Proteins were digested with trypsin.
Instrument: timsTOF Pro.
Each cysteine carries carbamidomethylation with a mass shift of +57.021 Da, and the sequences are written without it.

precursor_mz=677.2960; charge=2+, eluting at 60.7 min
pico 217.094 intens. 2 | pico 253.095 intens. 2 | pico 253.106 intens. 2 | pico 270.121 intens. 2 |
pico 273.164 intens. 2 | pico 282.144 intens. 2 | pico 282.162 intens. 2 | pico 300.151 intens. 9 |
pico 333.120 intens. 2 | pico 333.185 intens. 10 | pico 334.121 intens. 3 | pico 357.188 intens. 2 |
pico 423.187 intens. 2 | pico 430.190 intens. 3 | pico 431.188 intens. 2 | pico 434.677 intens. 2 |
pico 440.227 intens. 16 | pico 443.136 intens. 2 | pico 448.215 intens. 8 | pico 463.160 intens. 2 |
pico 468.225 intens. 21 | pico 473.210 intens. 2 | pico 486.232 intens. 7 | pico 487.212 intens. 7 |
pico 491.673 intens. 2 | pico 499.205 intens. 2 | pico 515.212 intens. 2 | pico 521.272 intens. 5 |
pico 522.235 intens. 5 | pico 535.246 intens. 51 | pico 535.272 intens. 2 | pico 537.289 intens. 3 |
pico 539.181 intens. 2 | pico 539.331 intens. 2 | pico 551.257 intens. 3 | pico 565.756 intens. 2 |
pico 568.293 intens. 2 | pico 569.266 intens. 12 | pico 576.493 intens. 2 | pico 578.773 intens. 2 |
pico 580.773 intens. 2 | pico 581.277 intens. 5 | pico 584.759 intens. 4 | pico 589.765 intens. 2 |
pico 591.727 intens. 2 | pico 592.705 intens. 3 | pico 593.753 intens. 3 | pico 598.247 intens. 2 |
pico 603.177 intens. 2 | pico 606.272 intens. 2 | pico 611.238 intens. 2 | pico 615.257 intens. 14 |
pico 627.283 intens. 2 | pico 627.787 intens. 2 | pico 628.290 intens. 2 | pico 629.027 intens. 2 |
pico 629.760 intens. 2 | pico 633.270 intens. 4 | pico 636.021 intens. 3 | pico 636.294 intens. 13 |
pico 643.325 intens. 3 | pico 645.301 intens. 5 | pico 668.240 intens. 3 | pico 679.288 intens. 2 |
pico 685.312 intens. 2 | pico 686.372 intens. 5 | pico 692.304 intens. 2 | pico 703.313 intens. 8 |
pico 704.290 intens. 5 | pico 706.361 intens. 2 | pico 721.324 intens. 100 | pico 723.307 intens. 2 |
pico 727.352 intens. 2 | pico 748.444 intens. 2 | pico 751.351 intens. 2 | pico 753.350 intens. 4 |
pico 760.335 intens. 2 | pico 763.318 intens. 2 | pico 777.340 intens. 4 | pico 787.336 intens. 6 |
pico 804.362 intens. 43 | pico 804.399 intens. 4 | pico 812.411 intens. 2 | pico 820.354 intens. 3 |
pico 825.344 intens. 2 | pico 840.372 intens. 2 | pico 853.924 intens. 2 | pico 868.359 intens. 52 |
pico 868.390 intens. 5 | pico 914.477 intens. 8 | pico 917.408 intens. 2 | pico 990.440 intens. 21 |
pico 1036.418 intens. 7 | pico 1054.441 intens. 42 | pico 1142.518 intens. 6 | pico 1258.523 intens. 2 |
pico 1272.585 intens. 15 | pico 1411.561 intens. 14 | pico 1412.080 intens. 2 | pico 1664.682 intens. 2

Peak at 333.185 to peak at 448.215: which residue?
Delta = 115.030; match: aspartate (D) (residue mass 115.027).

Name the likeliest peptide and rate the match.
* EGLWM[+15.9949]WSDGTR (near certain)

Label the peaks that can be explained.
721.324 y6, 868.359 y7, 535.246 y5, 804.362 y7-CH4SO, 1054.441 y8, 990.440 y8-CH4SO, 468.225 b4-H2O, 615.257 b5-H2O, 569.266 b5-CH4SO, 333.185 y3, 300.151 b3, 703.313 y6-H2O, 448.215 y4, 1036.418 y8-H2O, 486.232 b4, 645.301 p-CH4SO(2+), 704.290 y6-NH3, 633.270 b5, 334.121 int. WM[+15.9949], 357.188 int. GLW, 434.677 y7(2+), 282.144 b3-H2O, 431.188 y4-NH3

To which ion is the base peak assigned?
m/z 721.324: y6, the last 6 residues (WSDGTR), charge 1+.

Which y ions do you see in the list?
y3, y4, y5, y6, y7 and y8.

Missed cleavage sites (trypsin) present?
Zero missed sites.

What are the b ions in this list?
b3, b4 and b5.